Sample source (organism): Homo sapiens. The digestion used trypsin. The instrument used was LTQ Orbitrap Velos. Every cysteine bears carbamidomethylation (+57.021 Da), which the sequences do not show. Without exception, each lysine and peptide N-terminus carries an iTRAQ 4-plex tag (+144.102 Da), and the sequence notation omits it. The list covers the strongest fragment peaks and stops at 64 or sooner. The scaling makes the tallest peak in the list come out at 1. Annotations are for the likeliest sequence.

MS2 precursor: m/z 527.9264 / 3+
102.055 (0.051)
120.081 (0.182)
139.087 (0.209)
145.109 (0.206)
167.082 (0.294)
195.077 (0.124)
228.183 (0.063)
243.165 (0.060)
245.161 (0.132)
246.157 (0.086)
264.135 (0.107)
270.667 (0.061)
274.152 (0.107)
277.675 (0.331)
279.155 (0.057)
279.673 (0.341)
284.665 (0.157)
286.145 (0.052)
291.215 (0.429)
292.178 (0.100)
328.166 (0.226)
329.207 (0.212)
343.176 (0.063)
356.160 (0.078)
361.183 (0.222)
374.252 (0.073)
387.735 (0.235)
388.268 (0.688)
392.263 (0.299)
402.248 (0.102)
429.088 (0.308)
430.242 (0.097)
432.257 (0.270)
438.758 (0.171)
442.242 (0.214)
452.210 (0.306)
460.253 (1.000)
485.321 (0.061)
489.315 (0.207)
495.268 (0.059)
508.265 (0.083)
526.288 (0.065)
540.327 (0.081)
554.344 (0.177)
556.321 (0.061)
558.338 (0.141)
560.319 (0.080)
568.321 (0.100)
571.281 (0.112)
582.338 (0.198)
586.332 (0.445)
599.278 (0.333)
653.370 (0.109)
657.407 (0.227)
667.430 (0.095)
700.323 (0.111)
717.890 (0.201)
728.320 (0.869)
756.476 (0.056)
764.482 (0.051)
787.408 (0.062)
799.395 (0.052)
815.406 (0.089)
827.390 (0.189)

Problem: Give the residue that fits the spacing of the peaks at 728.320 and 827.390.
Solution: Observed difference: 99.070. Matching residue: valine (V). Residue mass: 99.068.

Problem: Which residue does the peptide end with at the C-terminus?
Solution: Lysine (K)

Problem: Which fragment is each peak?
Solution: y1+ at 291.215, y2+ at 392.263, y3+ at 489.315, y3++ at 245.161, b1+ at 292.178, b2+ at 452.210, b3+ at 599.278, b4+ at 728.320, b5+ at 827.390, y2-H2O+ at 374.252, y4-H3PO4+ at 558.338, y4-H3PO4++ at 279.673, y5-H3PO4+ at 657.407, y5-H3PO4++ at 329.207, y6-H3PO4+ at 756.476, a3+ at 571.281, a4+ at 700.323, a5+ at 799.395, parent-H3PO4+++ at 495.268, imm. E at 102.055, imm. F at 120.081, tag ion at 145.109

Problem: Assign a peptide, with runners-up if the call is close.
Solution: FCFEVVS[Phospho]PTK
Certainty: near certain, 99%

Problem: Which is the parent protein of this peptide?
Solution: Arf-GAP with coiled-coil, ANK repeat and PH domain-containing protein 2 (ACAP2, Q15057), residues 328 to 337.